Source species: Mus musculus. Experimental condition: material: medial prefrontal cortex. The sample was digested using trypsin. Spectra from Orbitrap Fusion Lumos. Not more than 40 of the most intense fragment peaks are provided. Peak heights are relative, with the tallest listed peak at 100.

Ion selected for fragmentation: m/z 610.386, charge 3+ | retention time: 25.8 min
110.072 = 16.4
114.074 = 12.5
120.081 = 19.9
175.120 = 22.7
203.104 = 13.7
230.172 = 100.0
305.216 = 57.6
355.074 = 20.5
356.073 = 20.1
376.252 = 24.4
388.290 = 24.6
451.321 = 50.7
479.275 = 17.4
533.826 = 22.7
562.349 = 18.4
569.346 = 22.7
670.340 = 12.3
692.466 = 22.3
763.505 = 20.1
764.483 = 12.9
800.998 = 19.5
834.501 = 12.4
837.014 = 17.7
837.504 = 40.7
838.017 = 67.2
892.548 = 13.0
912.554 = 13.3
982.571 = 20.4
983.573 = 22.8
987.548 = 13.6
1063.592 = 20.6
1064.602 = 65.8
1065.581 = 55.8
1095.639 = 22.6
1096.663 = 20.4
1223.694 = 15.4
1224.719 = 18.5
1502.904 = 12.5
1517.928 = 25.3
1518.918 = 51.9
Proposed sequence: (+304.21)-AK(+304.21)EEALQK(+304.21)
Reliability: 0.99
Lower-ranked matches: none
Modified residues: a TMTpro tag on the N-terminus, a TMTpro tag on K2 and a TMTpro tag on K8
Explained intensity: 23%
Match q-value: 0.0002
From protein: Dystrophin (Dmd, P11531)
Protein positions: 1205-1212
Observed mass: 1828.136 Da
Residues the ladder does not order: K2-E3, L6-Q7
Labelled peaks:
m/z 451.321: y1
m/z 692.466: y3
m/z 763.505: y4
m/z 892.548: y5
m/z 376.252: b1
m/z 533.826: b4^2+
m/z 569.346: b5^2+
m/z 562.349: y2-17
m/z 305.216: whole tag